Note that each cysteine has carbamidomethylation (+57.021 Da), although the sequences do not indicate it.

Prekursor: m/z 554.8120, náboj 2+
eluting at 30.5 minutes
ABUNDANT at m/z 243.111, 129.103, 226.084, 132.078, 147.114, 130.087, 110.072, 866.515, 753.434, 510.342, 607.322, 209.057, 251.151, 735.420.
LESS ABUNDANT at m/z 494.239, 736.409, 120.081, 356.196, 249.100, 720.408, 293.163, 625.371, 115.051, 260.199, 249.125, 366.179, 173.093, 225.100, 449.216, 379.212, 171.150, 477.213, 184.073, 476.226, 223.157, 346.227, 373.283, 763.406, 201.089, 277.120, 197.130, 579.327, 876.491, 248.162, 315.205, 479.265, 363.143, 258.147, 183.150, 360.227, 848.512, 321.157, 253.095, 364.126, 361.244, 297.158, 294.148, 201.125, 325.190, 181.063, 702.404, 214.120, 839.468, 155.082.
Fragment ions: b2 = 243.111; y1-H2O = 129.103; b2-NH3 = 226.084; y1 = 147.114; y1-NH3 = 130.087; H immonium = 110.072; y7 = 866.515; y6 = 753.434; y4 = 510.342; internal-HL = 251.151; y6-H2O = 735.420; internal-IQDH = 494.239; y6-NH3 = 736.409; b3 = 356.196; y5 = 625.371; y2 = 260.199; internal-DHL = 366.179; b2-H2O = 225.100; internal-HL-CO = 223.157; y3 = 373.283; internal-DHLL = 479.265; y7-H2O = 848.512; internal-DH = 253.095
What it could be:
1) NQIQDHLLK [0.99]
Mods: none
Molecular formula: C48H81N15O15
Monoisotopic mass: 1107.6037 Da
Intensity explained: 59%
Bonds covered: 7 of 8
Organism: Homo sapiens

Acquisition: The sample analysed here came from Homo sapiens. Ion dissociation was performed by HCD.